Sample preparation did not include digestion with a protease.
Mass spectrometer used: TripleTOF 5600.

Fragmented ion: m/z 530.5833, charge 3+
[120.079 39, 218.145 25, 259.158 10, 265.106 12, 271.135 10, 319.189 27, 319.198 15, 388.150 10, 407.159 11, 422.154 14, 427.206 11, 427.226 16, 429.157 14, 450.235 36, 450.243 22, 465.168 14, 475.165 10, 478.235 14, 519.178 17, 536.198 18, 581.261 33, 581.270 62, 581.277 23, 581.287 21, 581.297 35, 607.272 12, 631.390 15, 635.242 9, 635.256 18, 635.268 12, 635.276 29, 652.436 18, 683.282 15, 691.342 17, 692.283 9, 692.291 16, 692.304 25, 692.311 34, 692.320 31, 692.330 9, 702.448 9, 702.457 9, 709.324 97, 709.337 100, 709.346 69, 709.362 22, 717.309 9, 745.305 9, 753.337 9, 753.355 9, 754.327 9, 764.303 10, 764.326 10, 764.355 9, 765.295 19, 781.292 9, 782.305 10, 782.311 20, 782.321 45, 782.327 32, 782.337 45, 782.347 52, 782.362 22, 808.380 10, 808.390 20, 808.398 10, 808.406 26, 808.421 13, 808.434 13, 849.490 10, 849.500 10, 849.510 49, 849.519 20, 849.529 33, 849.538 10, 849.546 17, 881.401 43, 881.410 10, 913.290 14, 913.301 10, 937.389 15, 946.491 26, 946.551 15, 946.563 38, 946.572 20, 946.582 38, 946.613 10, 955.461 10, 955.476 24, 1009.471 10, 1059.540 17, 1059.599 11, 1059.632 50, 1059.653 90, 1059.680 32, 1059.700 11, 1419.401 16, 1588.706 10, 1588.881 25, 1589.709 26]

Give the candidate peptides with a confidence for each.
VNYEEFVQMMTAK
Confidence: secure

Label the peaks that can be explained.
F immonium at 120.08, y3 at 319.20, NYE internal at 407.16, YEE internal at 422.15, y4 at 450.24, y8^2 at 478.24, NYEE internal at 536.20, y5 at 581.28, a5 at 607.27, b5 at 635.27, y6-NH3 at 692.31, y6 at 709.34, b6-H2O at 764.33, b6 at 782.34, y7 at 808.41, b7 at 881.40, y8 at 955.48, b8 at 1009.47

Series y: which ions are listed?
y3, y4, y5, y6, y7 and y8.